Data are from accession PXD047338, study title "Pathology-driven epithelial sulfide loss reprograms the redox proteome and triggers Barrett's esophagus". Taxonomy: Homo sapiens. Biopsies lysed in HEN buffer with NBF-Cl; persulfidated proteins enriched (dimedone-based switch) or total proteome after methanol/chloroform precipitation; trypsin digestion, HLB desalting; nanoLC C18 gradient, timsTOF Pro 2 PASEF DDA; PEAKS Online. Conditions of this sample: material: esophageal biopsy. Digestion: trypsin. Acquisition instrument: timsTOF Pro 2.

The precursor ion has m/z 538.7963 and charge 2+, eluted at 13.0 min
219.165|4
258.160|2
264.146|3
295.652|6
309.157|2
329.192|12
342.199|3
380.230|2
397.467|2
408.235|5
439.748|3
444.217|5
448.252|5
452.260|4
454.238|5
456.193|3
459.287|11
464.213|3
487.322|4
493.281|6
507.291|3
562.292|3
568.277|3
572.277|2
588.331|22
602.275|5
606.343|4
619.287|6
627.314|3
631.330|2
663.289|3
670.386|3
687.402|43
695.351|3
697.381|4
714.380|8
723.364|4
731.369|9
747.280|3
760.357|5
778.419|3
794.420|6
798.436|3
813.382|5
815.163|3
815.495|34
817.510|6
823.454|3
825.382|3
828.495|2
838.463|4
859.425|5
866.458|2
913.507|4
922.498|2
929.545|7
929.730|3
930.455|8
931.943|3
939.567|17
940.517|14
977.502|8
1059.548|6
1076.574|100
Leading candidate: M(+15.99)NKVELQAK
Estimated confidence: 0.90
Modifications: oxidation on M1
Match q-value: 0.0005
Measured neutral mass: 1075.578 Da
Specificity: one end was not made by the enzyme
Order taken from the database: none
What each peak is: int(VEL) = 342.199 | y(4) = 459.287 | y(5) = 588.331 | y(6)-NH3 = 670.386 | y(6) = 687.402 | b(6) = 731.369 | y(7) = 815.495 | b(7) = 859.425 | y(8) = 929.545 | b(8) = 930.455 | p = 1076.574